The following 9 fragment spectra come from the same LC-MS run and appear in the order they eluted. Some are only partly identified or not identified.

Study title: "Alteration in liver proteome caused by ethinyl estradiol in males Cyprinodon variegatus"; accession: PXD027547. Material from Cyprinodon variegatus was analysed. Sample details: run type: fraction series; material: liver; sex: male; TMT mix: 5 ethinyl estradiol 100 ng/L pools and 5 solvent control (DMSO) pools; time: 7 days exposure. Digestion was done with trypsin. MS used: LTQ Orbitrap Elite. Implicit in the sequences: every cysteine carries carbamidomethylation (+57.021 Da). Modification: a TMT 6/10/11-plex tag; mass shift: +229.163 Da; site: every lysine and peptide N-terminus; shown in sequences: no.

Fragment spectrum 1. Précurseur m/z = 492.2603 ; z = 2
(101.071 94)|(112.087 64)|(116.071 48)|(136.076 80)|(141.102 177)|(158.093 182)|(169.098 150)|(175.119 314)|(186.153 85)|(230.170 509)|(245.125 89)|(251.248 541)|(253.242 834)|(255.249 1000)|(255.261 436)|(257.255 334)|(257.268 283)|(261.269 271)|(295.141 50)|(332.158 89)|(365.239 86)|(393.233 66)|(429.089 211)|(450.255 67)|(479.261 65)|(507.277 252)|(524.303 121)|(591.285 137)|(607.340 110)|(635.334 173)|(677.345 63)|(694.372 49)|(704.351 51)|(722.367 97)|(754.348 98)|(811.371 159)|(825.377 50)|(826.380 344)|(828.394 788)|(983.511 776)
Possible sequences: {"YGGQSSR": "90%"}
Modified residues: only the fixed ones; Share of listed intensity explained: 35%; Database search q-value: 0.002
Ion assignments:
  101.07 imm Q
  112.09 imm R-NH3
  136.08 imm Y
  158.09 y_1-NH3
  175.12 y_1
  230.17 intact tag
  245.13 y_2-NH3
  332.16 y_3-NH3
  365.24 a_1
  393.23 b_1
  450.26 b_2
  507.28 b_3
  591.29 y_6
  607.34 a_4
  635.33 b_4
  694.37 a_5
  704.35 b_5-H2O
  722.37 b_5
  983.51 parent

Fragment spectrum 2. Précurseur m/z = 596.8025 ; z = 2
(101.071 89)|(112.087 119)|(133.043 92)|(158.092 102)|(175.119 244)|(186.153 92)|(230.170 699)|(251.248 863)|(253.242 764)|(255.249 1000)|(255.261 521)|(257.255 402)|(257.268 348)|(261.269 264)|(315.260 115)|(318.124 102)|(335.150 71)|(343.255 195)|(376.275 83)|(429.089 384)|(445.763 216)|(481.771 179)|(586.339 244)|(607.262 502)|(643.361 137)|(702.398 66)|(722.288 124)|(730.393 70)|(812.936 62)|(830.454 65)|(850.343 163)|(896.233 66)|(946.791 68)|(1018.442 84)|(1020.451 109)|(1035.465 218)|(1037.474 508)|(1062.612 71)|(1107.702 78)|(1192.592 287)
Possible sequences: {"LQDGSQCR": "99%"}
Modified residues: only the fixed ones; Share of listed intensity explained: 35%; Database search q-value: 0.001
Ion assignments:
  101.07 imm Q
  112.09 imm R-NH3
  133.04 imm C(cam)
  158.09 y_1-NH3
  175.12 y_1
  230.17 intact tag
  315.26 a_1
  318.12 y_2-NH3
  335.15 y_2
  343.26 b_1
  586.34 b_3
  607.26 y_5
  643.36 b_4
  702.40 a_5
  722.29 y_6
  730.39 b_5
  850.34 y_7
  1192.59 parent

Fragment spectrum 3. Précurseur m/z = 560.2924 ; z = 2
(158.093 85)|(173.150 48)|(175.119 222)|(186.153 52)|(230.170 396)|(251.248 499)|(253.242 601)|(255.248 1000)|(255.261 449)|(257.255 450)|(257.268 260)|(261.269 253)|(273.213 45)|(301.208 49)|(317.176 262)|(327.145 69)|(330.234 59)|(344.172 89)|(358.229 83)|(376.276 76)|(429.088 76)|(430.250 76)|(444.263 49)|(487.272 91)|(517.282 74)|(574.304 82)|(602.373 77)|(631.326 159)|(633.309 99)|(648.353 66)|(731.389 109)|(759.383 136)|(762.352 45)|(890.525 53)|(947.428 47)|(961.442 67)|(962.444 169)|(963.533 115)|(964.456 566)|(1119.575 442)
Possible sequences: {"QESGQWR": "90%"}
Modified residues: only the fixed ones; Share of listed intensity explained: 27%; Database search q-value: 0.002
Ion assignments:
  158.09 y_1-NH3
  175.12 y_1
  230.17 intact tag
  330.23 a_1
  344.17 y_2-NH3
  358.23 b_1
  487.27 b_2
  574.30 b_3
  631.33 b_4
  633.31 y_5
  731.39 a_5
  759.38 b_5
  762.35 y_6
  1119.58 parent

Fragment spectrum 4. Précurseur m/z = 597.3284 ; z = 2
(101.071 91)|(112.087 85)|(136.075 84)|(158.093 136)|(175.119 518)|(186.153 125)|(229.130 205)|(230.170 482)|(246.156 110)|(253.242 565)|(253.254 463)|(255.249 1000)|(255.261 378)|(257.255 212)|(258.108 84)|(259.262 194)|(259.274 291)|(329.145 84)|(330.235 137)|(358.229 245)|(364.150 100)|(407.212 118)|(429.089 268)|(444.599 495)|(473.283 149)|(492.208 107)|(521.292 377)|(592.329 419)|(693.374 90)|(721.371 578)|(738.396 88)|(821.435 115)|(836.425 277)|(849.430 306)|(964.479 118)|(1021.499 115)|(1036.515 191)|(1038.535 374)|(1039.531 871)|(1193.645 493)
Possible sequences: {"QYAEQVAR": "95%"}
Modified residues: only the fixed ones; Share of listed intensity explained: 47%; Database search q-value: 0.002
Ion assignments:
  101.07 imm Q
  112.09 imm R-NH3
  136.08 imm Y
  158.09 y_1-NH3
  175.12 y_1
  229.13 y_2-NH3
  230.17 intact tag
  246.16 y_2
  329.15 internal AEQ
  330.24 a_1
  358.23 b_1
  364.15 internal YAE
  473.28 y_4
  492.21 internal YAEQ
  521.29 b_2
  592.33 b_3
  693.37 a_4
  721.37 b_4
  821.44 a_5
  836.43 y_7
  849.43 b_5
  1193.65 parent

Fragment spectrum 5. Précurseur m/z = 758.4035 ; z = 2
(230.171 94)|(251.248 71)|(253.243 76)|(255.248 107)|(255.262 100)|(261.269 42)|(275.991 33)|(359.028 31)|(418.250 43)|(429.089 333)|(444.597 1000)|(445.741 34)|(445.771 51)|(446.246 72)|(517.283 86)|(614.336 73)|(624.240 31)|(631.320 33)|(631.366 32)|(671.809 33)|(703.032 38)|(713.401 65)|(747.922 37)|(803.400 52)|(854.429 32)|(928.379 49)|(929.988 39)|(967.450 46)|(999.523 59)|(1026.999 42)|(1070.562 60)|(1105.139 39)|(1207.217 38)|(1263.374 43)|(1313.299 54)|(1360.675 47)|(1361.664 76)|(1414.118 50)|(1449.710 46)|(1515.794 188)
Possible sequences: {"SEAPVPGSTQTGR": "85%"}
Modified residues: only the fixed ones; Share of listed intensity explained: 24%; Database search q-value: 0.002
Ion assignments:
  230.17 intact tag
  418.25 a_2
  446.25 b_2
  517.28 b_3
  614.34 b_4
  631.32 y_6-H2O
  713.40 b_5
  803.40 y_8
  999.52 y_10
  1070.56 y_11
  1515.79 parent

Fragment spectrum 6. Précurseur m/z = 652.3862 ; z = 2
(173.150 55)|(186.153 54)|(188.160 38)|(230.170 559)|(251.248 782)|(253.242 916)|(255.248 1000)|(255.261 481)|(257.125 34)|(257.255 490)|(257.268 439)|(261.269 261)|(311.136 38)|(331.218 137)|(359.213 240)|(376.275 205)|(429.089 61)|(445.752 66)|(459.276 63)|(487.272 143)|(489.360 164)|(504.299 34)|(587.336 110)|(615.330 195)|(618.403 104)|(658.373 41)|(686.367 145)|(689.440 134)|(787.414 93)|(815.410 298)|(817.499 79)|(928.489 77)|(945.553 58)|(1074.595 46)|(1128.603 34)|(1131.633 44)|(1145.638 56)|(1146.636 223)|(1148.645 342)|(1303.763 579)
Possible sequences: {"EQQAEIK": "90%"}
Modified residues: only the fixed ones; Share of listed intensity explained: 38%; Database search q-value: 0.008
Ion assignments:
  230.17 intact tag
  331.22 a_1
  359.21 b_1
  376.28 y_1
  459.28 a_2
  487.27 b_2
  489.36 y_2
  587.34 a_3
  615.33 b_3
  618.40 y_3
  658.37 a_4
  686.37 b_4
  689.44 y_4
  787.41 a_5
  815.41 b_5
  817.50 y_5
  928.49 b_6
  945.55 y_6
  1303.76 parent

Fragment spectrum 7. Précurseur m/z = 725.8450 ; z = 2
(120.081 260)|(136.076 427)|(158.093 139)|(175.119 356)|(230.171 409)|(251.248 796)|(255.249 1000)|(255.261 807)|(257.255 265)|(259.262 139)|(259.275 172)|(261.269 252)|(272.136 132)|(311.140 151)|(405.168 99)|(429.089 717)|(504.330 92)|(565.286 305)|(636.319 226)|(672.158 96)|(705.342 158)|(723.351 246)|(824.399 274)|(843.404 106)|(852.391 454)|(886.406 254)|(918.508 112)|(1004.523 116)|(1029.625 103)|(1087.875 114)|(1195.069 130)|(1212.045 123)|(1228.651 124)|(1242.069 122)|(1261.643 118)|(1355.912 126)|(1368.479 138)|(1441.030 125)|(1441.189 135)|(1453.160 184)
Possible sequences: {"GYDASEFYNR": "85%"}
Modified residues: only the fixed ones; Share of listed intensity explained: 36%; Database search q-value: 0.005
Ion assignments:
  120.08 imm F
  136.08 imm Y
  158.09 y_1-NH3
  175.12 y_1
  230.17 intact tag
  272.14 y_2-NH3
  565.29 b_3
  636.32 b_4
  705.34 b_5-H2O
  723.35 b_5
  824.40 a_6
  852.39 b_6
  886.41 y_7

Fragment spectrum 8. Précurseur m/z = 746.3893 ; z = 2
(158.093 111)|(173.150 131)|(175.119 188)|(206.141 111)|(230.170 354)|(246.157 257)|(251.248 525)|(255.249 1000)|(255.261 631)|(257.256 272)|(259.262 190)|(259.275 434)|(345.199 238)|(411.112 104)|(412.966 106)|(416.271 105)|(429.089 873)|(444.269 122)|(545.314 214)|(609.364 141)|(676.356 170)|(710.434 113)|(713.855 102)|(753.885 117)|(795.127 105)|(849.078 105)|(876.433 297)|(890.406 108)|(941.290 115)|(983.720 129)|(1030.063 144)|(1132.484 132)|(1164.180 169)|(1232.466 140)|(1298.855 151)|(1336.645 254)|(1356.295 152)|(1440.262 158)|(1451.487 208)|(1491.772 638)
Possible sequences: {"DVTMAELQEAR": "95%"}
Modified residues: only the fixed ones; Share of listed intensity explained: 28%; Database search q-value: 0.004
Ion assignments:
  158.09 y_1-NH3
  175.12 y_1
  230.17 intact tag
  246.16 y_2
  345.20 b_1
  416.27 a_2
  444.27 b_2
  545.31 b_3
  676.36 b_4
  876.43 b_6
  1491.77 parent

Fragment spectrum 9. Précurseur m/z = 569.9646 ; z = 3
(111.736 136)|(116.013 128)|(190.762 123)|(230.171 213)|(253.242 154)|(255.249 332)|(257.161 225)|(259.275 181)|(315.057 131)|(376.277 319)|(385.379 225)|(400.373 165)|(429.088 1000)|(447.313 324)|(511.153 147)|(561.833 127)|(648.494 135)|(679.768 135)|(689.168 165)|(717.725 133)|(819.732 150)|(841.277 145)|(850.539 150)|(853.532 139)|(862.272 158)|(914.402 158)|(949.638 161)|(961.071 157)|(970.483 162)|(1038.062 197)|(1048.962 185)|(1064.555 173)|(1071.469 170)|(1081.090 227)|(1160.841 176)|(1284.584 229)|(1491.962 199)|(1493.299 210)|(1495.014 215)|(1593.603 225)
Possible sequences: not identified